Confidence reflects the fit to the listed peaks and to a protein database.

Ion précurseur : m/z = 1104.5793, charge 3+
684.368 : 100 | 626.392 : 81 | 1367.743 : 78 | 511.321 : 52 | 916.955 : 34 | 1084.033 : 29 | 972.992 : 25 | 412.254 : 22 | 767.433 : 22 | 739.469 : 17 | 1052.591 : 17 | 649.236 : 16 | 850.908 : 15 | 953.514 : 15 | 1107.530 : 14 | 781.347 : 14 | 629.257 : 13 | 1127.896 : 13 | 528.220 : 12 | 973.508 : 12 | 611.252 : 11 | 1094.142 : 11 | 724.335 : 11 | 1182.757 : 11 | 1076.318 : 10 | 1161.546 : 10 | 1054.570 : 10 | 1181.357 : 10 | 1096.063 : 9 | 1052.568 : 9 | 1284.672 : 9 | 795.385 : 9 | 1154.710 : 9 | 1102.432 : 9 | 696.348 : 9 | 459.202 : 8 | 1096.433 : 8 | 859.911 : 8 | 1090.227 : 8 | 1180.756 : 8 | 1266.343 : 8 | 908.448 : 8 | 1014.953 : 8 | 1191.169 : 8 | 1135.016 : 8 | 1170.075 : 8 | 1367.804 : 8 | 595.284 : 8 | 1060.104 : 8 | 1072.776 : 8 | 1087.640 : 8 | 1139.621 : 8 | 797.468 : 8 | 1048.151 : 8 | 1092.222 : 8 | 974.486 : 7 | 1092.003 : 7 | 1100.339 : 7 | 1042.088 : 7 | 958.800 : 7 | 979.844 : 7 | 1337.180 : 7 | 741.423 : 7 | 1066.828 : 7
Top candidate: [Carbamidomethyl]-AAVLVQQWVSYADTELIPAAC[Carbamidomethyl]GATLPALGLR
ID confidence: toss-up, 40%
Alternatives: none
Observed mass: 3310.716 Da
Peak labels:
684.368 : 100 [y14 2+] | 626.392 : 81 [y6] | 1367.743 : 78 [y14] | 511.321 : 52 [b5] | 916.955 : 34 [unassigned] | 1084.033 : 29 [unassigned] | 972.992 : 25 [unassigned] | 412.254 : 22 [b4] | 767.433 : 22 [b7] | 739.469 : 17 [y7] | 1052.591 : 17 [b9] | 649.236 : 16 [unassigned] | 850.908 : 15 [unassigned] | 953.514 : 15 [b8] | 1107.530 : 14 [unassigned] | 781.347 : 14 [unassigned] | 629.257 : 13 [unassigned] | 1127.896 : 13 [unassigned] | 528.220 : 12 [int(PAAC[Carbamidomethyl]GA)] | 973.508 : 12 [unassigned] | 611.252 : 11 [unassigned] | 1094.142 : 11 [unassigned] | 724.335 : 11 [unassigned] | 1182.757 : 11 [unassigned] | 1076.318 : 10 [unassigned] | 1161.546 : 10 [unassigned] | 1054.570 : 10 [unassigned] | 1181.357 : 10 [unassigned] | 1096.063 : 9 [unassigned] | 1052.568 : 9 [unassigned] | 1284.672 : 9 [b11-H2O] | 795.385 : 9 [unassigned] | 1154.710 : 9 [unassigned] | 1102.432 : 9 [unassigned] | 696.348 : 9 [unassigned] | 459.202 : 8 [unassigned] | 1096.433 : 8 [unassigned] | 859.911 : 8 [unassigned] | 1090.227 : 8 [unassigned] | 1180.756 : 8 [unassigned] | 1266.343 : 8 [unassigned] | 908.448 : 8 [unassigned] | 1014.953 : 8 [unassigned] | 1191.169 : 8 [unassigned] | 1135.016 : 8 [unassigned] | 1170.075 : 8 [unassigned] | 1367.804 : 8 [unassigned] | 595.284 : 8 [unassigned] | 1060.104 : 8 [unassigned] | 1072.776 : 8 [unassigned] | 1087.640 : 8 [unassigned] | 1139.621 : 8 [b10] | 797.468 : 8 [y16 2+] | 1048.151 : 8 [unassigned] | 1092.222 : 8 [unassigned] | 974.486 : 7 [unassigned] | 1092.003 : 7 [unassigned] | 1100.339 : 7 [unassigned] | 1042.088 : 7 [unassigned] | 958.800 : 7 [unassigned] | 979.844 : 7 [unassigned] | 1337.180 : 7 [y25 2+] | 741.423 : 7 [unassigned] | 1066.828 : 7 [unassigned]

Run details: The sample was taken from Homo sapiens. Recorded for this sample: strain: FreeStyle 293-F; material: cells; treatment: GIP (1-42); dose: 1 µM; time: 10 min. Digest: trypsin.